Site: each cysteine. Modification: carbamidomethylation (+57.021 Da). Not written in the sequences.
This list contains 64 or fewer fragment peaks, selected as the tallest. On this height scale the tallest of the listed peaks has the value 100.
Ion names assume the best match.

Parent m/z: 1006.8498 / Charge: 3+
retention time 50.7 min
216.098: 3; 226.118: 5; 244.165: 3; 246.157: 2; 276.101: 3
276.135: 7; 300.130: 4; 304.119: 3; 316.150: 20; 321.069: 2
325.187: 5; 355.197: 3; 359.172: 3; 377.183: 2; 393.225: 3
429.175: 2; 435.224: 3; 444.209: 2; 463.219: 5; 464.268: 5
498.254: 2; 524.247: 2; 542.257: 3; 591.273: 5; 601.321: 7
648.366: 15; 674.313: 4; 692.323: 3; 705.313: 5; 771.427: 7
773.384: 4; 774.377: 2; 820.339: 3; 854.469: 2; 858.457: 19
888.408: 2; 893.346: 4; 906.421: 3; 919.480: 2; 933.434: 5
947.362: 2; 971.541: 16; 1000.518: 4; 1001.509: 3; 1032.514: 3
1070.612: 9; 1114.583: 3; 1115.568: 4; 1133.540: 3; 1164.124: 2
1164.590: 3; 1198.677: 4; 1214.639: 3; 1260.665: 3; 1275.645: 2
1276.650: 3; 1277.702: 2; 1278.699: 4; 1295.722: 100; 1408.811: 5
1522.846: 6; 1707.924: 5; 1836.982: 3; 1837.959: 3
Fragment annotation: {"246.157": "y2 +AR", "393.225": "y3 +F", "464.268": "y4 +A", "601.321": "y5 +H", "771.427": "y7 +GL", "858.457": "y8 +S", "971.541": "y9 +I", "1070.612": "y10 +V", "1198.677": "y11 +Q", "1295.722": "y12 +P", "648.366": "y12^2", "1408.811": "y13 +I", "1522.846": "y14 +N", "1707.924": "y16 +GQ", "854.469": "y16^2", "1836.982": "y17 +E", "1000.518": "y18^2 +Y", "1114.583": "y20^2 +DL", "1164.124": "y21^2 +V", "1214.639": "y22^2 +T", "316.150": "b3 +SDI", "463.219": "b4 +F", "591.273": "b5 +Q", "692.323": "b6 +T", "906.421": "b8 +VD", "1277.702": "y12-H2O", "1278.699": "y12-NH3", "674.313": "b6-H2O", "773.384": "b7-H2O", "774.377": "b7-NH3", "888.408": "b8-H2O", "1001.509": "b9-H2O", "435.224": "a4", "226.118": "int. PQ", "276.135": "int. FQ", "300.130": "int. GQN", "325.187": "int. NIP", "359.172": "int. FQT-H2O", "377.183": "int. FQT", "429.175": "int. EGQN", "444.209": "int. QTVD"}
Rank 1: SDIFQTVDLYEGQNIPQVISGLHAFAR
Match probability: 99%
Mods: none
Precursor mass error: +1.0 ppm
Matched intensity: 82%
Neutral mass: 3017.528 Da
Stretches of unproven order: S1-I3, G12-Q13, G21-L22, A26-R27

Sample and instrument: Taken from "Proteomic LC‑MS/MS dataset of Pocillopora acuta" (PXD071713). Organism(s): Pocillopora acuta. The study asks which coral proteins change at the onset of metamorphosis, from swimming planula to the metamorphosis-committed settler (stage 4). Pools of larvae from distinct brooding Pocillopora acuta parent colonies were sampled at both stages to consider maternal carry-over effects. Sample conditions: material: whole larvae (pool of 10); time: stage 4 settler. The digestion used trypsin. Data were collected with HCD fragmentation on Q Exactive HF.